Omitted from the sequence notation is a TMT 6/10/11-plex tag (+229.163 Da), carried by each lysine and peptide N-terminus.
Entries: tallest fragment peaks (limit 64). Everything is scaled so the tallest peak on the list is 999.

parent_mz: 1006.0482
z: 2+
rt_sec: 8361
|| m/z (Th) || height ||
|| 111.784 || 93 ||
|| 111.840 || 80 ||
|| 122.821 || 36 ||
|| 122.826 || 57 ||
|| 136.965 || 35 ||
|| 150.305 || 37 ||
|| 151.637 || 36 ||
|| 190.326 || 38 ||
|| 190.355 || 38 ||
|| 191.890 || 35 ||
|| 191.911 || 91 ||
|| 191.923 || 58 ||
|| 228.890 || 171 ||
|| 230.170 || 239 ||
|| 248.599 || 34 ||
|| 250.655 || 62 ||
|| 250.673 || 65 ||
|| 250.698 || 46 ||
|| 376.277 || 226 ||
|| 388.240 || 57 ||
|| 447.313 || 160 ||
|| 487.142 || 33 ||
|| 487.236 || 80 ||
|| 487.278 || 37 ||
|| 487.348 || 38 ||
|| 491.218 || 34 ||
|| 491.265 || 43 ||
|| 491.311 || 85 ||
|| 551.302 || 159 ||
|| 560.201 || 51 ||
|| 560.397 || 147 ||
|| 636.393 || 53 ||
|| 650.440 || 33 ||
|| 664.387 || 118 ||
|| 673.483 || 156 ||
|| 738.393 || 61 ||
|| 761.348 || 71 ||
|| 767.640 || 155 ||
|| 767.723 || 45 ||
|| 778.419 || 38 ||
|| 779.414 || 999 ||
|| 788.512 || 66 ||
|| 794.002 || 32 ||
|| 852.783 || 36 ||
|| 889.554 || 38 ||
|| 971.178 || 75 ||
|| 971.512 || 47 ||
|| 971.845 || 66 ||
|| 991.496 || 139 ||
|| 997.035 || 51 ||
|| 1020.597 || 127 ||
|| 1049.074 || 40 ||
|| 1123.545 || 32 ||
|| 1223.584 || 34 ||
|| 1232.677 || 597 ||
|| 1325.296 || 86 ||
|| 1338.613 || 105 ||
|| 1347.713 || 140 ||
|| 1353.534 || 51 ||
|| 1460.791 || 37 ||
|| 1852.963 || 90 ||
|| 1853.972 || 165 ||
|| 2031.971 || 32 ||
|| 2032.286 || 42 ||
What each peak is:
  376.277 y1
  447.313 y2
  560.397 y3
  673.483 y4
  788.512 y5
  889.554 y6
  1020.597 y7
  1232.677 y9
  1347.713 y10
  1460.791 y11
  388.240 b2
  551.302 b3
  664.387 b4
  779.414 b5
  991.496 b7
  1223.584 b9
  1338.613 b10
  636.393 a4
  997.035 p-18^2
  560.201 internal PDMTD
  230.170 cleaved tag
Proposed peptides:
* GTYLDPDMTDILAK (99%)
PTMs: only the fixed ones; Elemental formula: C84[13C]8H149N17[15N]2O28S; Calculated monoisotopic mass: 2010.0749 Da; Precursor mass error: +3.4 ppm; Bonds covered: 11 of 13; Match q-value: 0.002; Order not shown by the fragments: G1-T2, P6-D7

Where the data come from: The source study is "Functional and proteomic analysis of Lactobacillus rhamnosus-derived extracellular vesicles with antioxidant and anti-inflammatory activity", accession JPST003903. Organism(s): Lacticaseibacillus rhamnosus. Sample details: strain: BS-Pro-8 (KCTC 15876BP); material: bacterial vesicles (extracellular vesicles and cell-derived vesicles, pooled); method: TMT 6-plex, nano-LC C18, Orbitrap Exploris 480; tmt channels: extracellular vesicles and cell-derived vesicles. Digestion of the proteins employed trypsin. Ion dissociation was performed by HCD.